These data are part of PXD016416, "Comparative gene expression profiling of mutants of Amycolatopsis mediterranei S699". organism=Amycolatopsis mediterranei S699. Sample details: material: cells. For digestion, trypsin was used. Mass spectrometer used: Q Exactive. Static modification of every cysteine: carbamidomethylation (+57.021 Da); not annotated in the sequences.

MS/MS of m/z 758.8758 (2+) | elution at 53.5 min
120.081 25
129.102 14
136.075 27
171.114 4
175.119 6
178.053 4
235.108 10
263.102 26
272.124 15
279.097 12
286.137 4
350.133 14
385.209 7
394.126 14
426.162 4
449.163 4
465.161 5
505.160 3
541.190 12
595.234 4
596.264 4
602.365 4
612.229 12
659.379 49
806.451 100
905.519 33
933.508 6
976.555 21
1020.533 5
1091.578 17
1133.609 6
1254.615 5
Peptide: FDYDAVFGTVLNR
ID confidence: confident, 99%
Mods: none
Chemical formula: C70H101N17O21
Monoisotopic mass: 1515.7358 Da
Share of listed intensity explained: 84%
Bond coverage: 8 of 12
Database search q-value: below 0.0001
Source protein: UDP-sulfoquinovose synthase (RAM_25350, A0A9R0NZK8)
Location: 229-241
Organism: Amycolatopsis mediterranei
Residues the ladder does not order: F1-D2, T9-N12
Fragment annotation: 806.451 y7 | 659.379 y6 | 905.519 y8 | 136.075 immonium Y | 263.102 b2 | 120.081 immonium F | 976.555 y9 | 1091.578 y10 | 394.126 int. DYD | 350.133 int. YDA | 279.097 int. DY | 612.229 b5 | 541.190 b4 | 235.108 a2 | 175.119 y1 | 465.161 int. DYDA | 171.114 int. AV | 602.365 y5 | 426.162 b3 | 286.137 int. DAV